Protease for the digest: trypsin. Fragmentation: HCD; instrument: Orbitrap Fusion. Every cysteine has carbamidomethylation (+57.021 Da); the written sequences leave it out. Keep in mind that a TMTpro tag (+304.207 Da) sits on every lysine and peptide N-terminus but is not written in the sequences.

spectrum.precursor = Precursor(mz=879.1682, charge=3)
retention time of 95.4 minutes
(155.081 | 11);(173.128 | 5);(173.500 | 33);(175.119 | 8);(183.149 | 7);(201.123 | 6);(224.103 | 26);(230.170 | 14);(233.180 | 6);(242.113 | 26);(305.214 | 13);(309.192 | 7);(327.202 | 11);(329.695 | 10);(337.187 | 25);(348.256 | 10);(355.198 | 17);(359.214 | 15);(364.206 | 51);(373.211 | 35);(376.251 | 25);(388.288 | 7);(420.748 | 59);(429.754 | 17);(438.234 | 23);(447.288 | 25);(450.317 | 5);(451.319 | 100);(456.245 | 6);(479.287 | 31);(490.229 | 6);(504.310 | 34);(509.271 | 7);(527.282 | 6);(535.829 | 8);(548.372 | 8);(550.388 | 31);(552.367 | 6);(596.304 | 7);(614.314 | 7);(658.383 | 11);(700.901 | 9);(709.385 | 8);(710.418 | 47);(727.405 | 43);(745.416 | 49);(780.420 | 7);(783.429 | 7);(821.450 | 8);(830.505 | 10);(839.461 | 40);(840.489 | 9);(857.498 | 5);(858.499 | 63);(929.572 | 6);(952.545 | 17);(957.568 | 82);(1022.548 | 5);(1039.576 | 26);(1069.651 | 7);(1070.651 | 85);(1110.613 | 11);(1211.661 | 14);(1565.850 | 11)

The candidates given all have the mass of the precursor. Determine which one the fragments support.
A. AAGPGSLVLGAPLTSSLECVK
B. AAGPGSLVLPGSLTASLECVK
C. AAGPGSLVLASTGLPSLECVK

AAGPGSLVLPGSLTASLECVK, listed as B. Totals of matched b and y ions: 16 for A, 18 for B and 16 for C.

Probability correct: 99%
Labelled peaks: 155.081 is internal GP | 173.128 is internal SL-CO | 201.123 is internal SL | 224.103 is internal PGS-H2O | 242.113 is internal PGS | 305.214 is tag ion | 348.256 is a1 | 355.198 is internal PGSL | 376.251 is b1 | 447.288 is b2 | 451.319 is y1 | 456.245 is internal PGSLT | 504.310 is b3 | 527.282 is internal PGSLTA | 550.388 is y2 | 658.383 is b5 | 710.418 is y3 | 727.405 is b6-H2O | 745.416 is b6 | 783.429 is y12^2 | 821.450 is y4-H2O | 830.505 is a7 | 839.461 is y4 | 840.489 is b7-H2O | 858.499 is b7 | 929.572 is a8 | 952.545 is y5 | 957.568 is b8 | 1022.548 is y6-NH3 | 1039.576 is y6 | 1070.651 is b9 | 1110.613 is y7 | 1211.661 is y8 | 1565.850 is y12